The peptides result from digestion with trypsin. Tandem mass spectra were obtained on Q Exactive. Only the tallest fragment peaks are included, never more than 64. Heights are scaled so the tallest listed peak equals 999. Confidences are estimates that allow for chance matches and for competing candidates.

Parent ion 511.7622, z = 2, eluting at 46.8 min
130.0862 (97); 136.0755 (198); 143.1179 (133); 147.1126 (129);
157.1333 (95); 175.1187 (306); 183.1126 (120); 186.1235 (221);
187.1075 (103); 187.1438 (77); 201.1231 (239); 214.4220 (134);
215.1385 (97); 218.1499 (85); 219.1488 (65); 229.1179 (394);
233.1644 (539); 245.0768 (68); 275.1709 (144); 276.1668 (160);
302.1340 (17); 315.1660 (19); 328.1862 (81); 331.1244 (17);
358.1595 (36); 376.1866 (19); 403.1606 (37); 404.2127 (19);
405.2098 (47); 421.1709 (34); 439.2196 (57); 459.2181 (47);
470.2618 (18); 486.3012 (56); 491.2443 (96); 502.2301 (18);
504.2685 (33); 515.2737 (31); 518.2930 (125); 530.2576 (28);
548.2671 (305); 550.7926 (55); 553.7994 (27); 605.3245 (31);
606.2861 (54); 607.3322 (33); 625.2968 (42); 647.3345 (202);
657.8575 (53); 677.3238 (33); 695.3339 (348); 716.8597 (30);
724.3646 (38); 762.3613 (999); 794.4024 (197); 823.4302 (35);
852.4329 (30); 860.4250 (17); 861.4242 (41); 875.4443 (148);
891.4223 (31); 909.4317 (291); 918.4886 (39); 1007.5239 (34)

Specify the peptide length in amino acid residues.
The peptide has 10 residues.

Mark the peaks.
201.1231 (a2) | 218.1499 (y2) | 229.1179 (b2) | 275.1709 (y3) | 315.1660 (internal EGK) | 328.1862 (b3) | 331.1244 (internal GSEG) | 404.2127 (y4) | 421.1709 (internal FGSE) | 491.2443 (y5) | 530.2576 (y6-H2O) | 548.2671 (y6) | 677.3238 (y7-H2O) | 695.3339 (y7) | 794.4024 (y8) | 891.4223 (y9-H2O) | 909.4317 (y9)

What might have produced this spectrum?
{"IDVFGSEGKA": "99%"}

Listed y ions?
y2, y3, y4, y5, y6, y7, y8 and y9.

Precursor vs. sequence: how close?
With a calculated m/z of 511.7613, the error comes to +1.8 ppm.

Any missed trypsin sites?
1; cleavage was missed after K9.

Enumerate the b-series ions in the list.
b2 and b3.